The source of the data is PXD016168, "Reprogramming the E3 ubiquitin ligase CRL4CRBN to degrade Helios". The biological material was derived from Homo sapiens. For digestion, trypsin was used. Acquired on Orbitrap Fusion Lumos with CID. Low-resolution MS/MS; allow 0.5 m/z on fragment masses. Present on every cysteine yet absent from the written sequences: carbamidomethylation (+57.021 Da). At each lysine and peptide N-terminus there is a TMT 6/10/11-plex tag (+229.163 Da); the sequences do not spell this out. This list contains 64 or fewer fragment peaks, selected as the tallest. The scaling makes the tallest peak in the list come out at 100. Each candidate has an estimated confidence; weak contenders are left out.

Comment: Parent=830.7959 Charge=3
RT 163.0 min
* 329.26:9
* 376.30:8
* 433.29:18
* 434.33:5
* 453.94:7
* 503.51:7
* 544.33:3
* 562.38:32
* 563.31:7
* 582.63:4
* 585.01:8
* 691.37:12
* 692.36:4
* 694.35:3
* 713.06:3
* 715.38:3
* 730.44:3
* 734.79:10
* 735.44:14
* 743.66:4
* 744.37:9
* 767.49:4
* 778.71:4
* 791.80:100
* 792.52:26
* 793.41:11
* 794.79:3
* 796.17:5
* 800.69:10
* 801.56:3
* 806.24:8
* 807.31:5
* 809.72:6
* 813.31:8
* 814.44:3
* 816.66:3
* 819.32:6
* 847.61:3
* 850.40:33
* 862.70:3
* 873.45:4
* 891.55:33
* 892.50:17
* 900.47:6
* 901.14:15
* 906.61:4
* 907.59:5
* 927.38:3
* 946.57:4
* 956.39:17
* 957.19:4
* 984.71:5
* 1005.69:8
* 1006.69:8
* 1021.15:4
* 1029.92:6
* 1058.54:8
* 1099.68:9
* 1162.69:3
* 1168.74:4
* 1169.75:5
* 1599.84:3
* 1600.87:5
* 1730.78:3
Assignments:
- 329.26: b1
- 376.30: y1
- 433.29: y2
- 434.33: y2 13C
- 544.33: y3-H2O
- 562.38: y3
- 563.31: y3 13C
- 585.01: b9++
- 691.37: y4
- 692.36: y4 13C
- 694.35: b5
- 744.37: b12++
- 791.80: b13-H2O++
- 792.52: y5
- 793.41: y5 13C
- 800.69: b13++
- 850.40: b14++
- 873.45: y6-H2O
- 891.55: y6
- 892.50: y6 13C
- 900.47: b15++
- 906.61: b7
- 984.71: y16++
- 1005.69: b8
- 1162.69: y9
- 1168.74: b9
- 1599.84: b13
Call: VPPNGLVVYCGTIVTEEGK
Estimated confidence: high, 99%
Molecular formula: C106[13C]8H186N24[15N]2O33S; Monoisotopic mass: 2489.3605 Da; Error: +2.1 ppm; Backbone bonds with an ion: 14 of 18; Protein match: Eukaryotic peptide chain release factor subunit 1 (ETF1, P62495); Residues: 88-106; Order not fixed by the main ion series: N4-G5, L6-V7, G11-T12